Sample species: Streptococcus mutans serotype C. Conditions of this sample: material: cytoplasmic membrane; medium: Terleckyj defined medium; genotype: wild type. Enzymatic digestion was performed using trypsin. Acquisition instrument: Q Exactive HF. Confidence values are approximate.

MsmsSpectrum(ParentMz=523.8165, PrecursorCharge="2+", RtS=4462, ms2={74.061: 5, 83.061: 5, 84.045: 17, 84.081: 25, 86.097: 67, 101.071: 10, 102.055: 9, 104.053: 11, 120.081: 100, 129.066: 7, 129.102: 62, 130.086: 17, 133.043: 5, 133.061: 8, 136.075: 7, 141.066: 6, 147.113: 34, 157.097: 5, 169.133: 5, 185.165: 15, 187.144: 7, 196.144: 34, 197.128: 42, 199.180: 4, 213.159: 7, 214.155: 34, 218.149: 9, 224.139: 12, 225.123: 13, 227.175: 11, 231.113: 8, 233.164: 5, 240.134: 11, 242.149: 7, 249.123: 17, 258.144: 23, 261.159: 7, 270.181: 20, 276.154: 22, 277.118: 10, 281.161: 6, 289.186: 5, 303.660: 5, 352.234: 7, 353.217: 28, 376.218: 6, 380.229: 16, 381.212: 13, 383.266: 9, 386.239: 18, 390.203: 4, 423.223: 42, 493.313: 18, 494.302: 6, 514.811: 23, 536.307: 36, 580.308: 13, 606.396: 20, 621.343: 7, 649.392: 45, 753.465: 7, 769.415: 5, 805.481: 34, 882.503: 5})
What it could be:
1. QLGVILFEK: 99%
Modified residues: none
Calculated monoisotopic mass: 1045.6172 Da
Precursor mass error: +1.2 ppm
Bond coverage: 6 of 8
Fragment annotation:
imm. E-H2O	84.05
imm. K-NH3	84.08
imm. L/I	86.10
a1	101.07
imm. E	102.06
imm. F	120.08
y1-H2O	129.10
y1-NH3	130.09
y1	147.11
internal GV	157.10
internal VI-CO	185.17
internal IL-CO	199.18
internal VI	213.16
a2	214.16
b2-H2O	224.14
b2-NH3	225.12
internal IL	227.18
internal LF-CO	233.16
b2	242.15
internal FE-CO	249.12
y2-H2O	258.14
internal LF	261.16
internal LGV	270.18
y2	276.15
internal FE	277.12
b3-H2O	281.16
b4-H2O	380.23
b4-NH3	381.21
internal LGVI	383.27
internal LFE	390.20
y3	423.22
b5-H2O	493.31
prec-H2O++	514.81
y4	536.31
b6-H2O	606.40
y5	649.39
b7-H2O	753.47
y7	805.48
b8-H2O	882.50